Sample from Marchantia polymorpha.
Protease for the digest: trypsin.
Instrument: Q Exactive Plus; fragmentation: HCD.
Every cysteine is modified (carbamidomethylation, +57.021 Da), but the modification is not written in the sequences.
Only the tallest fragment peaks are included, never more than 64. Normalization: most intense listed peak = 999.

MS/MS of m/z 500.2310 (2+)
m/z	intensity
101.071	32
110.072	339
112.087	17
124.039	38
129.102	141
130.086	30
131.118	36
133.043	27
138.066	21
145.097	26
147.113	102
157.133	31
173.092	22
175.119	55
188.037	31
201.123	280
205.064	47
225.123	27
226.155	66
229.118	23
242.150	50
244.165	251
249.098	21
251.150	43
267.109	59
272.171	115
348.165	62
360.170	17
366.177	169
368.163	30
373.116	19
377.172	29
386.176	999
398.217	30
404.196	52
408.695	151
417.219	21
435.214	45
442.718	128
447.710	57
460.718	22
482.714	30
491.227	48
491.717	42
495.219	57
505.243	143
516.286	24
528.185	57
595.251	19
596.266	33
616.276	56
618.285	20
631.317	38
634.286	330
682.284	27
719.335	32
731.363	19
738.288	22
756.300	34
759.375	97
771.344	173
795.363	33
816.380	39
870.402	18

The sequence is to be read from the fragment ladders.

The precursor is at m/z 500.2310, its charge is 2+, and its neutral mass is 998.447 Da.

Reading from the C-terminal end, the y series starts at water plus a proton (19.018):
y1 147.113: +128.095 = K
y2 244.165: +97.052 = P
y3 404.196: +160.031 = C(+57.02)
y4 505.243: +101.047 = T
y5 634.286: +129.043 = E
y6 771.344: +137.058 = H
Between the last y ion and the whole peptide (MH+): 228.11 = a gap (could be D + L/I, or E + V, or M + P, in either order)

The b-ion series, read from the N-terminus, with a start of 1.007 (one proton):
b2 229.118: +228.111 = a gap (could be D + L/I, or E + V, or M + P, in either order)
b3 366.177: +137.059 = H
b4 495.219: +129.042 = E
b5 596.266: +101.047 = T
b6 756.300: +160.034 = C(+57.02)
How far from the last b ion to MH+ minus water? 225.14 = a gap (could be K + P, in either order)

These singly charged ions give only part of the sequence: {228.111}HETCPK.

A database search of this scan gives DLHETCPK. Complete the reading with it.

228.111 Da is DL, whose residues add up to 228.111.
Peptide mass: 998.449 Da (calculated).

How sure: 99%
Assigned peaks: immonium H (110.072); y1-H2O+ (129.102); y1-NH3+ (130.086); immonium C(cam) (133.043); y1+ (147.113); a2+ (201.123); y2-H2O+ (226.155); b2+ (229.118); y2+ (244.165); int(HE-H2O) (249.098); int(LH) (251.150); int(HE) (267.109); b3-H2O+ (348.165); b3+ (366.177); y6-H2O++ (377.172); y6++ (386.176); y3+ (404.196); y7++ (442.718); precursor-H2O++ (491.227); precursor-NH3++ (491.717); b4+ (495.219); y4+ (505.243); int(HETC) (528.185); b5+ (596.266); y5-H2O+ (616.276); y5+ (634.286); b6-H2O+ (738.288); b6+ (756.300); y6+ (771.344)